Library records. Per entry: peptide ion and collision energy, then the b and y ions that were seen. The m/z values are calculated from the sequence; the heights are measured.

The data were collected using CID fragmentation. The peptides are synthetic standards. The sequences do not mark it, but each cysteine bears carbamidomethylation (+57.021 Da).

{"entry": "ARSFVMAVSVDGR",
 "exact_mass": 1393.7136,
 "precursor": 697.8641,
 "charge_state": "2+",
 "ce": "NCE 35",
 "Mz": [228.146, 232.140, 315.178, 347.167, 352.190, 382.200, 446.236, 462.246, 467.245, 475.250, 533.268, 540.779, 561.314, 582.298, 584.295, 610.808, 632.336, 662.346, 692.355, 703.373, 763.392, 834.414, 862.460, 933.482, 949.492, 1048.561, 1080.551, 1163.588, 1167.583, 1220.609],
 "h": [4, 30, 3, 6, 1, 4, 2, 3, 1, 6, 13, 1, 7, 3, 11, 5, 10, 15, 3, 3, 5, 15, 10, 8, 3, 6, 6, 100, 12, 5],
 "annotation": ["b2", "y2", "b3", "y3", "y7^2+", "b7^2+", "y4", "b4", "y9^2+", "b9^2+", "y5", "y10^2+", "b5", "b11^2+", "y11^2+", "b12^2+", "y6", "y12^2+", "b6", "y7", "b7", "y8", "b8", "y9", "b9", "b10", "y10", "b11", "y11", "b12"]}

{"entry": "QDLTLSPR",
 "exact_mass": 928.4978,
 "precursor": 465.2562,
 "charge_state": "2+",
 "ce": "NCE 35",
 "Mz": [175.119, 244.093, 272.172, 287.171, 343.713, 357.177, 359.204, 401.227, 458.225, 472.288, 571.309, 573.336, 658.341, 686.420, 755.393, 801.446],
 "h": [2, 9, 30, 2, 3, 12, 100, 1, 4, 37, 4, 33, 2, 20, 1, 2],
 "annotation": ["y1", "b2", "y2", "y5^2+", "y6^2+", "b3", "y3", "y7^2+", "b4", "y4", "b5", "y5", "b6", "y6", "b7", "y7"]}

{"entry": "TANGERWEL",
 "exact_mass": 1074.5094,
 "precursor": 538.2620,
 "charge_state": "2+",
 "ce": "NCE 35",
 "Mz": [173.092, 261.145, 287.135, 302.166, 315.154, 344.156, 395.198, 408.193, 447.224, 452.220, 472.715, 473.199, 487.738, 603.325, 629.300, 732.367, 789.389, 815.379, 903.432, 944.422, 974.469],
 "h": [3, 4, 6, 1, 1, 2, 3, 6, 3, 16, 100, 30, 5, 6, 4, 9, 8, 9, 12, 12, 1],
 "annotation": ["b2", "y2", "b3", "y4^2+", "b6^2+", "b4", "y6^2+", "b7^2+", "y3", "y7^2+", "b8^2+", "b5", "y8^2+", "y4", "b6", "y5", "y6", "b7", "y7", "b8", "y8"]}

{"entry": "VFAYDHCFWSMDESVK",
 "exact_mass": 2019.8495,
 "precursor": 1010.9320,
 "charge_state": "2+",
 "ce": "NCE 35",
 "Mz": [318.181, 333.213, 462.256, 481.245, 491.221, 577.283, 596.271, 644.770, 657.274, 708.323, 713.300, 722.794, 733.330, 770.813, 780.308, 795.355, 844.829, 852.345, 887.864, 888.345, 893.361, 937.879, 961.398, 981.435, 1040.429, 1128.503, 1226.509, 1288.534, 1313.541, 1425.593, 1444.581, 1540.620, 1559.608, 1688.651, 1703.683, 1774.720, 1775.683, 1874.751],
 "h": [5, 10, 28, 2, 1, 16, 12, 1, 3, 18, 39, 1, 33, 15, 8, 67, 5, 48, 100, 100, 35, 2, 28, 60, 36, 67, 65, 82, 17, 66, 14, 34, 46, 17, 8, 5, 10, 9],
 "annotation": ["b3", "y3", "y4", "b4", "y8^2+", "y5", "b5", "y10^2+", "b10^2+", "y6", "y11^2+", "b11^2+", "b6", "y12^2+", "b12^2+", "y7", "b13^2+", "y13^2+", "y14^2+", "b14^2+", "b7", "b15^2+", "y15^2+", "y8", "b8", "y9", "b9", "y10", "b10", "y11", "b11", "y12", "b12", "b13", "y13", "y14", "b14", "b15"]}

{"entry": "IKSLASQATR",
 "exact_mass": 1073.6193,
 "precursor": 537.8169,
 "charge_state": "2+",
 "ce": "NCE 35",
 "Mz": [175.119, 242.186, 257.173, 276.167, 281.651, 317.169, 329.218, 347.204, 400.237, 417.227, 442.302, 450.761, 475.262, 481.275, 513.340, 562.294, 600.372, 633.331, 728.430, 746.416, 799.467, 833.448, 900.515, 961.543],
 "h": [1, 14, 1, 3, 1, 1, 5, 3, 2, 2, 4, 2, 4, 22, 7, 15, 2, 19, 2, 15, 2, 100, 2, 1],
 "annotation": ["y1", "b2", "b5^2+", "y2", "y5^2+", "y6^2+", "b3", "y3", "b8^2+", "y8^2+", "b4", "b9^2+", "y4", "y9^2+", "b5", "y5", "b6", "y6", "b7", "y7", "b8", "y8", "b9", "y9"]}

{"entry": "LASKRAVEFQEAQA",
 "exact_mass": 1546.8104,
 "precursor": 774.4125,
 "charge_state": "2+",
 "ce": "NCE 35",
 "Mz": [218.114, 272.160, 289.151, 363.735, 400.255, 418.193, 428.256, 501.790, 546.252, 556.357, 565.819, 574.788, 627.394, 630.341, 638.836, 665.859, 682.352, 693.320, 717.870, 726.462, 729.889, 822.363, 855.505, 921.431, 992.468, 1002.573, 1130.632, 1148.569, 1259.674, 1276.664, 1330.711, 1363.696, 1434.734, 1458.770],
 "h": [1, 1, 2, 1, 2, 2, 1, 1, 4, 7, 5, 2, 5, 15, 4, 34, 9, 7, 3, 28, 100, 2, 32, 1, 1, 19, 20, 5, 13, 1, 19, 1, 1, 1],
 "annotation": ["y2", "b3", "y3", "b7^2+", "b4", "y4", "b8^2+", "b9^2+", "y5", "b5", "b10^2+", "y10^2+", "b6", "b11^2+", "y11^2+", "b12^2+", "y12^2+", "y6", "y13^2+", "b7", "b13^2+", "y7", "b8", "y8", "y9", "b9", "b10", "y10", "b11", "y11", "b12", "y12", "y13", "b13"]}

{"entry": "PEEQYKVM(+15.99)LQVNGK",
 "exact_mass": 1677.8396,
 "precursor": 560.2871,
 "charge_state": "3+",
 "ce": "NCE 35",
 "Mz": [204.134, 209.126, 227.103, 273.156, 318.177, 329.698, 356.145, 388.185, 403.215, 417.246, 437.719, 452.750, 484.204, 511.237, 516.797, 545.304, 567.779, 598.329, 631.808, 647.267, 658.388, 662.358, 681.342, 726.879, 738.364, 766.874, 775.362, 791.401, 805.424, 874.430, 904.492, 1021.466, 1032.587, 1134.550, 1195.650, 1262.609],
 "h": [2, 1, 15, 1, 3, 2, 7, 2, 2, 4, 6, 6, 8, 6, 11, 14, 1, 17, 6, 8, 11, 12, 4, 100, 5, 5, 9, 50, 10, 3, 4, 1, 1, 1, 1, 1],
 "annotation": ["y2", "y4^2+", "b2", "y5^2+", "y3", "y6^2+", "b3", "b6^2+", "y7^2+", "y4", "b7^2+", "y8^2+", "b4", "b8^2+", "y9^2+", "y5", "b9^2+", "y10^2+", "b10^2+", "b5", "y6", "y11^2+", "b11^2+", "y12^2+", "b12^2+", "b13^2+", "b6", "y13^2+", "y7", "b7", "y8", "b8", "y9", "b9", "y10", "b10"]}

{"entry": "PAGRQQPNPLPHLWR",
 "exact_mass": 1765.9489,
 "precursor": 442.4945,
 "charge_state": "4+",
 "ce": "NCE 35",
 "Mz": [169.097, 175.119, 181.103, 191.614, 204.452, 226.119, 255.643, 274.498, 306.174, 306.848, 319.672, 344.863, 354.701, 361.198, 368.198, 377.214, 382.220, 411.243, 425.220, 431.899, 459.769, 462.586, 469.593, 473.746, 474.282, 510.278, 514.620, 516.791, 530.288, 531.620, 533.627, 557.306, 565.317, 578.815, 611.341, 638.337, 647.344, 693.375, 703.886, 708.394, 735.390, 771.426, 821.478, 835.455, 849.433, 918.531, 1032.574, 1059.569],
 "h": [3, 2, 1, 1, 1, 1, 1, 1, 5, 1, 9, 6, 43, 10, 4, 9, 2, 5, 100, 17, 8, 1, 2, 14, 31, 2, 6, 18, 17, 4, 36, 43, 11, 4, 8, 5, 5, 1, 1, 71, 1, 1, 1, 1, 1, 5, 1, 1],
 "annotation": ["b2", "y1", "y2^2+", "b4^2+", "y4^3+", "b3", "b5^2+", "y6^3+", "y4^2+", "y7^3+", "b6^2+", "y8^3+", "y5^2+", "y2", "b7^2+", "y9^3+", "b4", "y6^2+", "b8^2+", "b12^3+", "y7^2+", "y11^3+", "b13^3+", "b9^2+", "y3", "b5", "y12^3+", "y8^2+", "b10^2+", "b14^3+", "y13^3+", "y14^3+", "y9^2+", "b11^2+", "y4", "b6", "b12^2+", "y11^2+", "b13^2+", "y5", "b7", "y12^2+", "y6", "y14^2+", "b8", "y7", "y8", "b10"]}

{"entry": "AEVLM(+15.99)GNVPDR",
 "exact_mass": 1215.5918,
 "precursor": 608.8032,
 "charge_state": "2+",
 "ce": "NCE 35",
 "Mz": [175.119, 201.087, 290.146, 300.155, 329.169, 387.199, 402.687, 413.239, 459.229, 486.267, 508.763, 560.275, 573.285, 600.310, 617.296, 657.331, 731.339, 804.367, 830.408, 917.451, 927.460, 1016.519, 1042.487, 1145.562],
 "h": [3, 4, 1, 9, 1, 100, 1, 6, 10, 10, 29, 14, 2, 46, 2, 25, 7, 26, 65, 15, 1, 5, 3, 1],
 "annotation": ["y1", "b2", "y2", "b3", "y6^2+", "y3", "y7^2+", "b4", "y8^2+", "y4", "y9^2+", "b5", "y10^2+", "y5", "b6", "y6", "b7", "y7", "b8", "y8", "b9", "y9", "b10", "y10"]}

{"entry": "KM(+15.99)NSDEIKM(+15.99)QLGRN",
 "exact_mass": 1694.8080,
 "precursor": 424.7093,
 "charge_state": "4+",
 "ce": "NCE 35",
 "Mz": [133.061, 138.572, 145.085, 173.595, 230.137, 239.110, 276.138, 288.157, 289.162, 294.167, 296.623, 321.492, 325.852, 346.183, 361.145, 367.684, 368.866, 370.504, 390.181, 407.208, 413.190, 436.219, 459.267, 474.233, 477.213, 481.734, 488.274, 521.925, 523.245, 555.252, 587.326, 592.240, 610.309, 619.281, 675.823, 704.334, 721.282, 734.361, 782.385, 784.364, 834.366, 862.456, 962.461],
 "h": [2, 1, 1, 1, 4, 2, 2, 5, 2, 1, 26, 1, 14, 100, 20, 3, 6, 2, 6, 19, 23, 28, 9, 3, 6, 3, 67, 7, 8, 12, 4, 12, 23, 74, 1, 1, 8, 1, 1, 1, 1, 1, 1],
 "annotation": ["y1", "b2^2+", "y2^2+", "y3^2+", "y4^2+", "b4^2+", "b2", "y7^3+", "y2", "y5^2+", "b5^2+", "b8^3+", "y8^3+", "y3", "b6^2+", "y6^2+", "y9^3+", "b9^3+", "b3", "y10^3+", "b10^3+", "y11^3+", "y4", "y12^3+", "b4", "b8^2+", "y8^2+", "b13^3+", "y13^3+", "b9^2+", "y5", "b5", "y10^2+", "b10^2+", "b11^2+", "b12^2+", "b6", "y6", "b13^2+", "y13^2+", "b7", "y7", "b8"]}

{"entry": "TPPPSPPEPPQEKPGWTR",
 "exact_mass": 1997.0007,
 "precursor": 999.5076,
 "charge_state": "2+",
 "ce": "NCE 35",
 "Mz": [296.160, 393.213, 462.246, 480.245, 519.267, 577.298, 598.315, 616.320, 674.351, 691.851, 711.362, 740.378, 744.415, 759.889, 768.888, 803.393, 803.405, 851.931, 861.928, 873.458, 900.446, 900.457, 912.452, 948.984, 1001.516, 1098.569, 1125.557, 1195.622, 1254.600, 1324.664, 1382.695, 1421.717, 1479.748, 1518.770, 1536.769, 1605.802, 1702.855, 1722.849, 1799.907, 1823.896],
 "h": [1, 1, 1, 2, 1, 1, 2, 10, 1, 1, 1, 1, 7, 18, 1, 13, 13, 3, 1, 1, 100, 100, 1, 13, 1, 1, 1, 29, 3, 1, 5, 3, 1, 15, 1, 2, 7, 1, 7, 1],
 "annotation": ["b3", "b4", "y3", "b5", "y4", "b6", "y10^2+", "y5", "b7", "b13^2+", "y12^2+", "b14^2+", "y6", "y13^2+", "b15^2+", "b8", "y14^2+", "y15^2+", "b16^2+", "y7", "b9", "y16^2+", "b17^2+", "y17^2+", "y8", "y9", "b11", "y10", "b12", "y11", "b13", "y12", "b14", "y13", "b15", "y14", "y15", "b16", "y16", "b17"]}

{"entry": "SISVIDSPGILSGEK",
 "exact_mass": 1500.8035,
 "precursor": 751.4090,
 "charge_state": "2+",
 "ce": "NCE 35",
 "Mz": [276.155, 288.155, 333.177, 352.203, 387.224, 420.209, 500.308, 501.759, 533.293, 558.301, 607.835, 615.335, 646.377, 651.351, 702.367, 703.398, 707.893, 799.420, 800.451, 856.441, 887.483, 969.525, 1002.510, 1082.609, 1115.594, 1169.641, 1214.663, 1226.663, 1301.695, 1355.705],
 "h": [1, 4, 5, 1, 10, 15, 13, 3, 24, 9, 3, 13, 2, 33, 14, 9, 1, 1, 64, 2, 52, 11, 100, 7, 64, 4, 7, 1, 12, 3],
 "annotation": ["y2", "b3", "y3", "y7^2+", "b4", "y4", "b5", "y10^2+", "y5", "y11^2+", "y12^2+", "b6", "y6", "y13^2+", "b7", "y7", "y14^2+", "b8", "y8", "b9", "y9", "b10", "y10", "b11", "y11", "b12", "y12", "b13", "y13", "b14"]}

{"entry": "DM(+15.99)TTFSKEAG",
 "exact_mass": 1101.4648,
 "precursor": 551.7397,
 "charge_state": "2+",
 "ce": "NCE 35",
 "Mz": [246.127, 263.070, 276.119, 364.117, 404.214, 414.184, 465.165, 478.705, 491.246, 494.226, 514.224, 612.233, 638.314, 699.265, 739.362, 827.360, 840.410, 956.403, 1027.440],
 "h": [2, 8, 1, 4, 4, 1, 7, 18, 17, 3, 100, 3, 15, 3, 8, 3, 17, 21, 1],
 "annotation": ["y5^2+", "b2", "y3", "b3", "y4", "b7^2+", "b4", "b8^2+", "y5", "y9^2+", "b9^2+", "b5", "y6", "b6", "y7", "b7", "y8", "b8", "b9"]}

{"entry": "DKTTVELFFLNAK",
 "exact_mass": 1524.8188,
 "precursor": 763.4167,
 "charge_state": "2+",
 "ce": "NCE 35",
 "Mz": [218.150, 244.129, 332.193, 345.177, 370.211, 394.213, 445.277, 446.225, 491.274, 540.808, 541.282, 545.293, 592.345, 641.856, 654.845, 674.336, 690.364, 705.903, 739.414, 787.420, 852.498, 934.488, 981.540, 1080.609, 1081.556, 1181.656, 1194.641, 1282.704, 1308.683, 1379.721, 1410.799],
 "h": [1, 11, 11, 10, 1, 1, 12, 8, 1, 1, 1, 20, 33, 1, 1, 9, 2, 45, 47, 14, 38, 18, 100, 35, 28, 50, 13, 58, 5, 4, 1],
 "annotation": ["y2", "b2", "y3", "b3", "y6^2+", "b7^2+", "y4", "b4", "y8^2+", "y9^2+", "b9^2+", "b5", "y5", "y11^2+", "b11^2+", "b6", "b12^2+", "y12^2+", "y6", "b7", "y7", "b8", "y8", "y9", "b9", "y10", "b10", "y11", "b11", "b12", "y12"]}